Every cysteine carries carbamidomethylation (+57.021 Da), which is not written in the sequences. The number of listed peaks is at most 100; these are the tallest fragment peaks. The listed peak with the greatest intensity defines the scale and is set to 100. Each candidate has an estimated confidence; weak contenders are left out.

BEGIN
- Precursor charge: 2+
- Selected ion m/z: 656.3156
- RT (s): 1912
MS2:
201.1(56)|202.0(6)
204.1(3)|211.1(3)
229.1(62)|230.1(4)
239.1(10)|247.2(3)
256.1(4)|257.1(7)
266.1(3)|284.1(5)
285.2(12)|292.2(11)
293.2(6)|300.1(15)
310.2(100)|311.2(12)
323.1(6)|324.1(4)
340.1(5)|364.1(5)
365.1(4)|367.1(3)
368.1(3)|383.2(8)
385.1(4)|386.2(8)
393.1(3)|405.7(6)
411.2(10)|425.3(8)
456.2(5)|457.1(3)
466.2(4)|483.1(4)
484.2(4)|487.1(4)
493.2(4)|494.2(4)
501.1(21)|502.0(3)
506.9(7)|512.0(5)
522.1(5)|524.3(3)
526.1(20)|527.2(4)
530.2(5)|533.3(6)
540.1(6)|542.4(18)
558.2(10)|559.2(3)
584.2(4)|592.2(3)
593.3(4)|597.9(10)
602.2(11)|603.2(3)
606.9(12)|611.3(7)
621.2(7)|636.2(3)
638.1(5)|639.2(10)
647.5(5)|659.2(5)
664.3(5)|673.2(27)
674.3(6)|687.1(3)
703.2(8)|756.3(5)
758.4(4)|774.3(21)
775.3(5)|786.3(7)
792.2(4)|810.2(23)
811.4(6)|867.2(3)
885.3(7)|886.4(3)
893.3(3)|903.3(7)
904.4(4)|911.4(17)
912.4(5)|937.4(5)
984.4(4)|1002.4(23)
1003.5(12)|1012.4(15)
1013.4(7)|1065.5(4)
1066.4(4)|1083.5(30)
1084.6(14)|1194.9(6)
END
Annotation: y2 +YK 310.2 | y3 +D 425.3 | y4 +T 526.1 | y5 +F 673.2 | y6 +H 810.2 | y7 +T 911.4 | y8 +T 1012.4 | y9 +A 1083.5 | y9++ 542.4 | y10++ +E 606.9 | b2 +VE 229.1 | b3 +A 300.1 | b6 +TTH 639.2 | b7 +F 786.3 | b9 +TD 1002.4 | y9-H2O 1065.5 | y10-H2O++ 597.9 | b2-H2O 211.1 | b4-H2O 383.2 | b5-H2O 484.2 | b6-H2O 621.2 | b9-H2O 984.4 | a2 201.1 | a6 611.3 | a7 758.4 | y4 13C 527.2 | y5 13C 674.3 | y6 13C 811.4 | y7 13C 912.4 | b9 13C 1003.5 | y8 13C 1013.4 | y9 13C 1084.6
Rank 1: VEATTHFTDYK - 99%
Calculated mass: 1310.6143 Da
Matched intensity: 59%
Organism: Bacillus subtilis
Precursor neutral mass: 1310.617 Da
Order taken from the database: Y10-K11

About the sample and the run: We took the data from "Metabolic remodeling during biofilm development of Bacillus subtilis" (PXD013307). The biological material was derived from Bacillus subtilis subsp. subtilis NCIB 3610 = ATCC 6051 = DSM 10. Recorded for this sample: strain: NCIB 3610; material: pellicle biofilm cells; time: 32 h. Protease for the digest: trypsin. Fragment ions were generated by HCD. Low-resolution MS/MS; allow 0.5 m/z on fragment masses.